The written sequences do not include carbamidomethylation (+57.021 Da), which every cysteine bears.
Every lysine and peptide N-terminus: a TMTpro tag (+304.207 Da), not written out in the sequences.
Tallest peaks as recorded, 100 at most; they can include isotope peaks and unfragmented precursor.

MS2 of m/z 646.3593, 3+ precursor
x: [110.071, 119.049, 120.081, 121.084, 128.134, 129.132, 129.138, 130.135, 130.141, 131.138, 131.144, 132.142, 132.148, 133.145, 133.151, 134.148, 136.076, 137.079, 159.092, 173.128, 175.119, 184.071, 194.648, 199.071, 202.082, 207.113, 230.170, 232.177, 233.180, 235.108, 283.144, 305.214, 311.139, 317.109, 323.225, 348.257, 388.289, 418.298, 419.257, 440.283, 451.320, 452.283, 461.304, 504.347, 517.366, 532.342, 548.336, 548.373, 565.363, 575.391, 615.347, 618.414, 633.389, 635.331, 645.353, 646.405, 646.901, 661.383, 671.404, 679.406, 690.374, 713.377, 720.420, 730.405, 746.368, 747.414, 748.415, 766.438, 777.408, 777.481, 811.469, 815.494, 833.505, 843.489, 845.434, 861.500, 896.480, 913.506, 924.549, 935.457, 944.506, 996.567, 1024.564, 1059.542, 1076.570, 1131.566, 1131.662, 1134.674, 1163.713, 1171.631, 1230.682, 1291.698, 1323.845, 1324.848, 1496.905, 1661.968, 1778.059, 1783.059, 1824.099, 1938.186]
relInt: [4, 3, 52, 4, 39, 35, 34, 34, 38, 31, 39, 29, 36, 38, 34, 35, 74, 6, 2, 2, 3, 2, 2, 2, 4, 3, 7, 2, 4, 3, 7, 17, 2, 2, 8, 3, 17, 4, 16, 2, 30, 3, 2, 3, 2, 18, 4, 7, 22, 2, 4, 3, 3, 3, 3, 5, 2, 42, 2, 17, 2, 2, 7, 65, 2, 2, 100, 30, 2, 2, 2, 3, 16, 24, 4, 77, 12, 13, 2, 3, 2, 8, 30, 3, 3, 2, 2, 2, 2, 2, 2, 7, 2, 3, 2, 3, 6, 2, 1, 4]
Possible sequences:
1) NLESLYFSNNK (near certain)
Modified residues: only the fixed ones | Calculated mass: 1936.0551 Da | Explained intensity: 87% | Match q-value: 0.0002 | Species: Rattus norvegicus | Neutral mass: 1936.056 Da | Order not shown by the fragments: none
Marked peaks:
m/z 748.415: b4
m/z 861.500: b5
m/z 136.076: imm(Y)
m/z 730.405: b4-H2O
m/z 120.081: imm(F)
m/z 661.383: b3
m/z 128.134: reporter ion
m/z 131.144: reporter ion
m/z 130.141: reporter ion
m/z 133.145: reporter ion
m/z 132.148: reporter ion
m/z 129.132: reporter ion
m/z 134.148: reporter ion
m/z 130.135: reporter ion
m/z 129.138: reporter ion
m/z 133.151: reporter ion
m/z 131.138: reporter ion
m/z 766.438: y4
m/z 1024.564: b6
m/z 451.320: y1
m/z 132.142: reporter ion
m/z 843.489: b5-H2O
m/z 565.363: y2
m/z 532.342: b2
m/z 305.214: tag ion
m/z 679.406: y3
m/z 833.505: a5
m/z 419.257: b1
m/z 913.506: y5
m/z 896.480: y5-NH3
m/z 996.567: a6
m/z 283.144: int(YF-CO)
m/z 720.420: a4
m/z 137.079: imm(Y) isotope
m/z 121.084: imm(F) isotope
m/z 548.336: y2-NH3
m/z 202.082: int(SN)
m/z 207.113: int(FS-CO)
m/z 1076.570: y6
m/z 633.389: a3
m/z 235.108: int(FS)
m/z 1059.542: y6-NH3
m/z 504.347: a2
m/z 311.139: int(YF)
m/z 1171.631: b7
m/z 184.071: int(SN-H2O)

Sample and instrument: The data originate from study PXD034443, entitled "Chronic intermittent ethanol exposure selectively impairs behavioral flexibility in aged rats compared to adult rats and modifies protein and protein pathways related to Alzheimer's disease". Biological source: Rattus norvegicus. The sample: material: hippocampus; time: aged (70 weeks old at start); tmt mix: ethanol gavage and water gavage rats; fraction: 10. Digestion was done with trypsin. What were the spectra measured on? Q Exactive HF.